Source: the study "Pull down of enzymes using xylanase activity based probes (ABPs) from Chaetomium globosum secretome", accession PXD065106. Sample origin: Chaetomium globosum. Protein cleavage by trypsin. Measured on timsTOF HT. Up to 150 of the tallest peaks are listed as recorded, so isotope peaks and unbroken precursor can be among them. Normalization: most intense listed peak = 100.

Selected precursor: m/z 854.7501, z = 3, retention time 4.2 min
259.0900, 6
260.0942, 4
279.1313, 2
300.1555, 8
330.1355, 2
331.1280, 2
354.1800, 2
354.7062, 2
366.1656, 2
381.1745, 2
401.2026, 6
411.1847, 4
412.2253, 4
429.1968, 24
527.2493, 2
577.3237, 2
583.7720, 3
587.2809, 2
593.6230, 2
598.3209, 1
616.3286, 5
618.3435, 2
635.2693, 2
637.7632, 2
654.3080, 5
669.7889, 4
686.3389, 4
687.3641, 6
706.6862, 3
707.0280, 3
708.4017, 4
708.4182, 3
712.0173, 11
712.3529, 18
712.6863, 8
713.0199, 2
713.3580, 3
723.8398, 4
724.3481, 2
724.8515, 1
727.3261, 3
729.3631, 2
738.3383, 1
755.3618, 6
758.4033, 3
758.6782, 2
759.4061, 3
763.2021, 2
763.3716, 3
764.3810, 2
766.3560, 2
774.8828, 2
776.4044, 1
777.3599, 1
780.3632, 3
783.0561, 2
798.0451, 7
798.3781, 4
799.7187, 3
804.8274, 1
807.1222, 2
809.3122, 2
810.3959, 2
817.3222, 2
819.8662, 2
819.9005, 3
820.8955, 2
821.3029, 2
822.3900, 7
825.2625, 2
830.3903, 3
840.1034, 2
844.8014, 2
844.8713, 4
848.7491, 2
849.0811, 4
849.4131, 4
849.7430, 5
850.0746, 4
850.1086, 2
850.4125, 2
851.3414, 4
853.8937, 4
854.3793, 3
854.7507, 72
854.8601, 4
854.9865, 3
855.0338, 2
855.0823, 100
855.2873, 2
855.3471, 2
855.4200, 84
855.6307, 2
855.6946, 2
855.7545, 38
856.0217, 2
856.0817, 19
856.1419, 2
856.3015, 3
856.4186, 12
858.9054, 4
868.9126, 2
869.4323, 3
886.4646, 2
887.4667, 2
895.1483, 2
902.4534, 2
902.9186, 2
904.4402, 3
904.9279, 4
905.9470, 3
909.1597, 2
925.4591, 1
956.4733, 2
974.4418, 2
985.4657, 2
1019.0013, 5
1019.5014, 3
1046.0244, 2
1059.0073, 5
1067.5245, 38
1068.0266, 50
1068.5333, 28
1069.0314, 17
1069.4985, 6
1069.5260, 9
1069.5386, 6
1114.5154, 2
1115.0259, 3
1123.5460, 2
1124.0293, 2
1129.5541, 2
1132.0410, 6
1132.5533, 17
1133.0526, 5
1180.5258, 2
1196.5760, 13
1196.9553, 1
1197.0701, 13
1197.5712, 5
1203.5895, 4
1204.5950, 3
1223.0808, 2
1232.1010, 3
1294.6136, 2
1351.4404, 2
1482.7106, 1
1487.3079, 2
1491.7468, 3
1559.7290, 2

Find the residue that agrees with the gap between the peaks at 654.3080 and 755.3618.
Observed 101.0538, residue mass 101.0477, matched to threonine (T).

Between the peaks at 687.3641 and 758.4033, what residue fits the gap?
The gap is 71.0392, which matches alanine (A), residue mass 71.0371.

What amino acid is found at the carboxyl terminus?
Lysine, symbol K.

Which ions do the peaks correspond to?
616.3286,y6
687.3641,y7
758.4033,y8
886.4646,y9
1203.5895,y12
686.3389,y14(2+)
868.9126,y17(2+)
904.4402,y18(2+)
1019.0013,y20(2+)
1067.5245,y21(2+)
1132.0410,y22(2+)
1196.5760,y23(2+)
798.0451,y23(3+)
1232.1010,y24(2+)
300.1555,b3
429.1968,b4
654.3080,b6
755.3618,b7
925.4591,b9
723.8398,b14(2+)
902.9186,b17(2+)
401.2026,y4-17
598.3209,y6-18
869.4323,y9-17
810.3959,y16-18(2+)
1059.0073,y21-17(2+)
1123.5460,y22-17(2+)
1223.0808,y24-18(2+)
411.1847,b4-18
738.3383,b7-17
587.2809,b11-18(2+)
830.3903,b16-17(2+)
848.7491,p-18(3+)
854.7507,p(3+)
259.0900,EE internal
724.3481,b14(2+) iso1
724.8515,b14(2+) iso2
798.3781,y23(3+) iso1
849.0811,p-18(3+) iso1
849.4131,p-18(3+) iso2
849.7430,p-18(3+) iso3
887.4667,y9 iso1
1019.5014,y20(2+) iso1
1068.0266,y21(2+) iso1
1068.5333,y21(2+) iso2
1069.0314,y21(2+) iso3
1197.0701,y23(2+) iso1
1197.5712,y23(2+) iso2
1204.5950,y12 iso1

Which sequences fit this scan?
VAEEPQTAVEHPASTEQAAPTEAAK (high, 99%)